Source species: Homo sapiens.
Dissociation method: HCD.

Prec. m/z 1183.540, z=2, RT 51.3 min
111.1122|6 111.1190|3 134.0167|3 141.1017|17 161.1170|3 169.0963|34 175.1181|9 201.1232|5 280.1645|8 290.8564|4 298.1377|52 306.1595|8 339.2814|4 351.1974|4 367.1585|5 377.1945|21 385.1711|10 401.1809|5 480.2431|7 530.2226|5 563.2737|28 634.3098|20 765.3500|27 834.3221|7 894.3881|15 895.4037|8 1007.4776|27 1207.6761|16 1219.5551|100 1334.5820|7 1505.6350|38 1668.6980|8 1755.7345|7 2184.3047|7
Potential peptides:
1) LSLPAESYGNDPDIEMAWAMR: 0.99
Modified residues: none; Formula: C103H156N26O34S2; Cleavages seen: 14 of 20; Source protein: Protein PBDC1 (PBDC1, Q9BVG4); Residues: 22-42; Observed mass: 2365.065 Da; Residues the ladder does not order: L1-S2, L3-E6, G9-N10, P12-D13
Peak annotations: internal PA-CO = 141.1017, internal PA = 169.0963, y(1) = 175.1181, b(2) = 201.1232, internal PAE = 298.1377, y(2) = 306.1595, y(3) = 377.1945, internal PAES = 385.1711, y(4) = 563.2737, y(5) = 634.3098, y(6) = 765.3500, y(7) = 894.3881, y(8) = 1007.4776, y(10) = 1219.5551, y(11) = 1334.5820, y(13) = 1505.6350, y(14) = 1668.6980, y(15) = 1755.7345